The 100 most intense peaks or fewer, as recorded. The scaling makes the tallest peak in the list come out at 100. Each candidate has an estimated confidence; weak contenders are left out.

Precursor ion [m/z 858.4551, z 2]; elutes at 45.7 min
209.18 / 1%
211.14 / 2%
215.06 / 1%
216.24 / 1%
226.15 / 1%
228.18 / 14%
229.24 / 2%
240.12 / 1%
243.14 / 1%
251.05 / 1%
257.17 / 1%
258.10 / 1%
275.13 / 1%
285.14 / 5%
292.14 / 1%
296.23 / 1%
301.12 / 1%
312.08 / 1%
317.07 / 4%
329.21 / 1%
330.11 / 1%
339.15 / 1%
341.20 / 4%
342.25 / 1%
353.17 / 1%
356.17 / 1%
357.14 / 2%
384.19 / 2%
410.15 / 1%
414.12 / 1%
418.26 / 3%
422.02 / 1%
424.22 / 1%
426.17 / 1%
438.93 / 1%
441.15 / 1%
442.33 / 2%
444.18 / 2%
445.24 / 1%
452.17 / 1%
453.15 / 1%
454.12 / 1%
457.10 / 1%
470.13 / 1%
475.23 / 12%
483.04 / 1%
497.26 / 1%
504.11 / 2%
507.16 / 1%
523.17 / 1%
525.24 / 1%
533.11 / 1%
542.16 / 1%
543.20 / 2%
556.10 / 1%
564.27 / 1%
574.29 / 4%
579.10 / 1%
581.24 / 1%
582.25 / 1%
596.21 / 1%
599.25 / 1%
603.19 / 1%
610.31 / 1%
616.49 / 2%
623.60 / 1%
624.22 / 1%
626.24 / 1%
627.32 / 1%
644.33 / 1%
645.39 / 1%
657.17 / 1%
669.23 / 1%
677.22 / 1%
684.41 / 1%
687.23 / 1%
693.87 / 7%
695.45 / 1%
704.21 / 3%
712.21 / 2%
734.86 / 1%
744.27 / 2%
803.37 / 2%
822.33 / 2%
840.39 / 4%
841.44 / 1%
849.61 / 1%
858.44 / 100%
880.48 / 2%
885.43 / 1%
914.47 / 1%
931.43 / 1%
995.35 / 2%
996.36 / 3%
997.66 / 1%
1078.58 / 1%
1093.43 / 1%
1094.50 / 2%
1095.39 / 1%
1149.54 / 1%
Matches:
#1 INIEPAFQVTVNDAGK, 99%
Calculated monoisotopic mass: 1714.8890 Da
Matched intensity: 14%
Backbone bonds with an ion: 11 of 15
Fragment assignments:
| m/z | ion |
|---|---|
| 275.13 | y3 |
| 504.11 | y5 |
| 603.19 | y6 |
| 704.21 | y7 |
| 803.37 | y8 |
| 931.43 | y9 |
| 1078.58 | y10 |
| 1149.54 | y11 |
| 228.18 | b2 |
| 341.20 | b3 |
| 470.13 | b4 |
| 257.17 | y3-18 |
| 687.23 | y7-17 |
| 914.47 | y9-17 |
| 211.14 | b2-17 |
| 452.17 | b4-18 |
| 442.33 | a4 |
| 610.31 | a6 |

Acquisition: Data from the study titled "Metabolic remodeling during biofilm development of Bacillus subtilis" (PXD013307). Source species: Bacillus subtilis subsp. subtilis NCIB 3610 = ATCC 6051 = DSM 10. Recorded for this sample: strain: NCIB 3610; material: pellicle biofilm cells; time: 32 h. Digestion of the proteins employed trypsin. How were the ions fragmented? By HCD. Expect fragment mass errors of up to 0.5 m/z.